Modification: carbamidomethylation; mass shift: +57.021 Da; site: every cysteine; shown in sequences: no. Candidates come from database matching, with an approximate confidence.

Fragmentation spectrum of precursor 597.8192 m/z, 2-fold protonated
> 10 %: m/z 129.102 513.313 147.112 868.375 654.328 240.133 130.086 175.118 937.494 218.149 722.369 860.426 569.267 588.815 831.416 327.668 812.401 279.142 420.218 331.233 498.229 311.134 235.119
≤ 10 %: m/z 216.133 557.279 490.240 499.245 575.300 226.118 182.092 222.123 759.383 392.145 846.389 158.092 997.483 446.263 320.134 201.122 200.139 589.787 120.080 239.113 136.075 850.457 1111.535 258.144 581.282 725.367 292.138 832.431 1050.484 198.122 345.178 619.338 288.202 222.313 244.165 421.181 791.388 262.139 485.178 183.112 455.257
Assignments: y1 at 147.11, y2 at 218.15, y3 at 331.23, y4 at 446.26, y5 at 575.30, y6 at 722.37, y7 at 850.46, y8 at 937.49, b2 at 258.14, b3 at 345.18, y1-H2O at 129.10, y1-NH3 at 130.09, y2-H2O at 200.14, y2-NH3 at 201.12, b2-H2O at 240.13, b4-H2O at 455.26, b7-H2O at 846.39, precursor-H2O^2 at 588.82, internal-FED at 392.15, immonium F at 120.08
Hits:
1) EKSKFEDLAK (99%)
Modified residues: none; Elemental formula: C53H87N13O18; Explained intensity: 44%; Backbone bonds with an ion: 8 of 9; Taxon: Mus musculus; Precursor neutral mass: 1193.624 Da
Likely interfering peptide: QAHTMDPQLR, charge 2, m/z 598.79; its peaks: y1 at 175.12, y2 at 288.20, y4 at 513.31, y6 at 759.38, y7 at 860.43, y8 at 997.48

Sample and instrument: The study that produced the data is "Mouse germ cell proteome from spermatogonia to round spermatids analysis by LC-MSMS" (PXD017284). The sample under study is from Mus musculus. The sample: material: male germ cells; fraction: fraction 1. Digestion: trypsin. Spectra were acquired by HCD fragmentation; the instrument was Q Exactive HF.